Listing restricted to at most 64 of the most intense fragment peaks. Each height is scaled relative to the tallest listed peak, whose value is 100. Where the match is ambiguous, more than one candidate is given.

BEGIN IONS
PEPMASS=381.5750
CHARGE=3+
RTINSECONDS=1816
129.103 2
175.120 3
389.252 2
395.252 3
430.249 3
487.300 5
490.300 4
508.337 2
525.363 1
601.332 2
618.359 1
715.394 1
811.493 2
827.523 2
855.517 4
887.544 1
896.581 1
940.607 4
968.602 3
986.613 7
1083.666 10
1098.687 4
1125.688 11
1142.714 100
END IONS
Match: RVRLQTTLR (prob. 99%)
Mods: none
Calculated mass: 1141.7044 Da
Precursor mass error: -1.1 ppm
Share of listed intensity explained: 79%
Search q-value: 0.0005
Protein match: Nucleoprotein TPR (TPR, P12270)
Residues: 2325-2333
Protein's organism: Homo sapiens
Neutral mass: 1141.703 Da
Assignments: 1142.714 = precursor, 986.613 = y8, 855.517 = b7, 490.300 = y4, 940.607 = a8, 175.120 = y1, 968.602 = b8, 395.252 = b3-NH3, 601.332 = y5-NH3, 389.252 = y3, 827.523 = a7, 508.337 = b4-NH3, 887.544 = y7, 525.363 = b4, 618.359 = y5

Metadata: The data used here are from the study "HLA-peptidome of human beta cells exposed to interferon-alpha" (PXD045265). Sample origin: Homo sapiens. The sample: strain: ECN90 beta-cell line; material: pancreatic beta cells; treatment: interferon-alpha; fraction: odd HPLC fractions pool. No protease step here; the peptides were measured undigested. Measurements were performed with Q Exactive HF as the instrument.